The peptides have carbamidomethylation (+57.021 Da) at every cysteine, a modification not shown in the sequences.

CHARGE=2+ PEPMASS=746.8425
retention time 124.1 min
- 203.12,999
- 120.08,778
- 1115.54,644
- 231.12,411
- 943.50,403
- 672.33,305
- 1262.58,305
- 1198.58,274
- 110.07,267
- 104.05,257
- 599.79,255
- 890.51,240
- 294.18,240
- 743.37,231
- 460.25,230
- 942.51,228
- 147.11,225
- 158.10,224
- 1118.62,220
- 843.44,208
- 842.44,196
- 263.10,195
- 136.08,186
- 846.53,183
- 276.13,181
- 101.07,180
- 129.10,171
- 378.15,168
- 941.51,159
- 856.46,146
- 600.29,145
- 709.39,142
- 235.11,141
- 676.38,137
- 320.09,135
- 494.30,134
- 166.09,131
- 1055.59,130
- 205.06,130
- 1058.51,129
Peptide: MVM(ox)GDSFNTSLFK
P(correct): 99%
Other contenders: none in contention
Calculated monoisotopic mass: 1491.6738 Da | Precursor neutral mass: 1491.670 Da | Cleavage: one end was not made by the enzyme | Residues whose order the peaks leave open: M1-V2, N8-T9, S10-L11
Fragment assignments:
104.05  immonium M
120.08  immonium F
129.10  y1-H2O
147.11  y1
203.12  a2
205.06  internal-M(ox)G
231.12  b2
235.11  internal-SF
294.18  y2
320.09  internal-M(ox)GD
378.15  b3
494.30  y4
709.39  y6
856.46  y7
943.50  y8
1058.51  y9
1115.54  y10
1198.58  y11-CH4SO
1262.58  y11

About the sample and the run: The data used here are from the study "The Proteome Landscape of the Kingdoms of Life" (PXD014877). Recorded for this sample: organism: Gallus gallus; fraction: high-pH fraction 7. Proteolysis was carried out with trypsin. Note that the data were acquired on Q Exactive with HCD fragmentation.